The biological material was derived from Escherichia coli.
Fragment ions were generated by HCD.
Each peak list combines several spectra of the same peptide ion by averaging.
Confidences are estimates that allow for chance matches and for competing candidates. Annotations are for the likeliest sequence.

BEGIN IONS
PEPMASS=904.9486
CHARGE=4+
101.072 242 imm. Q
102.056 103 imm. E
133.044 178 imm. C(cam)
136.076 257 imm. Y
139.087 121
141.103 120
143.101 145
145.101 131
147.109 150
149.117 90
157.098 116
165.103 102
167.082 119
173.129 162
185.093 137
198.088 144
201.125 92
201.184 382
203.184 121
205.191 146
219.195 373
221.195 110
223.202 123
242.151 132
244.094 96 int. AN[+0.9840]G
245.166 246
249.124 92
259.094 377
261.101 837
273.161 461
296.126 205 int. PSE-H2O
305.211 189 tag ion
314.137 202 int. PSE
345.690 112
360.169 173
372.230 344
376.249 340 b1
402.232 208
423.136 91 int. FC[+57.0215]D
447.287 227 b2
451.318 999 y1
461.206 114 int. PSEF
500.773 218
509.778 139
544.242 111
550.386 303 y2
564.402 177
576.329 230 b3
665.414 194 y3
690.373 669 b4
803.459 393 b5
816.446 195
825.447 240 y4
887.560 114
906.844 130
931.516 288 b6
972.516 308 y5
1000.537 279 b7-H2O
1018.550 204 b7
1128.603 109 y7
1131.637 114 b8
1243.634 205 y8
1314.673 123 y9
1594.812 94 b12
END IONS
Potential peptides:
- [+304.2054]-AAENLQSLQGYDPSEFTFAN[+0.9840]GVFC[+57.0215]DVK[+304.2054] (confidence 0.99)
Protein match: Uncharacterized protein YcgJ (ycgJ, P76001) | Protein positions: 63-89 | Stretches of unproven order: Q9-D12, P13-F18, G21-V22